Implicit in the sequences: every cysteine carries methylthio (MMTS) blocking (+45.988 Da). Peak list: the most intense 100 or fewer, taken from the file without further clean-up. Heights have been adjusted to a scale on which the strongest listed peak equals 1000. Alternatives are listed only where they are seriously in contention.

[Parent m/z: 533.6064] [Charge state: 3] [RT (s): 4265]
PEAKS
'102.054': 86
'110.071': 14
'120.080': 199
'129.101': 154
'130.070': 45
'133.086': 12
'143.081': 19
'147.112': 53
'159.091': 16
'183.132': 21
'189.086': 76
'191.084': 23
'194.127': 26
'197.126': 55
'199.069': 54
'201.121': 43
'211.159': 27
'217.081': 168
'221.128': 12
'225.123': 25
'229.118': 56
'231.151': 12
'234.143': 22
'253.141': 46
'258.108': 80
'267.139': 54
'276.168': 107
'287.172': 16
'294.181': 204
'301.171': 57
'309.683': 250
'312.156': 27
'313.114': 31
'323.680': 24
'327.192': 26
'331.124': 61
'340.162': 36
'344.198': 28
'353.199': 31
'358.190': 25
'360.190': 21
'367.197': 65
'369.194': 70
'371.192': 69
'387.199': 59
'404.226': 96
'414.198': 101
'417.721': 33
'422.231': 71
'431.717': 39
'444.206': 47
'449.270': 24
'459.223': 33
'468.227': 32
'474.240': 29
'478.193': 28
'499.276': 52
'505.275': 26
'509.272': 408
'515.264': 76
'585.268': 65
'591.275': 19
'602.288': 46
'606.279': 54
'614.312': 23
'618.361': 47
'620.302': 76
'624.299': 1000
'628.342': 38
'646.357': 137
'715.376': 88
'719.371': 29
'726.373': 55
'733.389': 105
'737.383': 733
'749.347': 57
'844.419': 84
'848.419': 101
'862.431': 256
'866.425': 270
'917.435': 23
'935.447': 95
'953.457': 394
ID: FKQEISELDSQFK
Confidence: confident, 99%
Modified residues: none; Formula: C72H111N17O24; Monoisotopic mass: 1597.7988 Da; Error: -0.9 ppm; Explained intensity: 78%; Bonds covered: 11 of 12; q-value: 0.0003; Source protein: Uncharacterized protein (POCTA_138.1.T0670302, A0A8S1VMF5); Location: 317-329; Measured neutral mass: 1597.797 Da
Ions assigned: 624.30 -> y5, 737.38 -> y6, 509.27 -> y4, 953.46 -> y8, 866.43 -> y7, 862.43 -> b7, 294.18 -> y2, 120.08 -> imm(F), 217.08 -> int SE, 129.10 -> y1-18, 646.36 -> b5, 276.17 -> b2, 733.39 -> b6, 848.42 -> y7-18, 404.23 -> b3, 935.45 -> y8-18, 715.38 -> b6-18, 102.05 -> imm(E), 844.42 -> b7-18, 258.11 -> int QE, 189.09 -> int SE-28, 515.26 -> b4-18, 369.19 -> y6^2+, 371.19 -> int QEI, 367.20 -> b6^2+, 331.12 -> int DSQ, 387.20 -> b3-17, 229.12 -> int LD, 726.37 -> y12^2+, 267.14 -> b4^2+, 147.11 -> y1, 444.21 -> int LDSQ, 618.36 -> a5, 201.12 -> int IS, 431.72 -> b7^2+, 628.34 -> b5-18, 468.23 -> y8-18^2+, 313.11 -> int DSQ-18, 719.37 -> y6-18, 478.19 -> int DSQF, 358.19 -> b6-18^2+, 323.68 -> b5^2+, 360.19 -> y6-18^2+

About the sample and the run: The proteins were cleaved with trypsin. Acquired on LTQ Orbitrap Elite.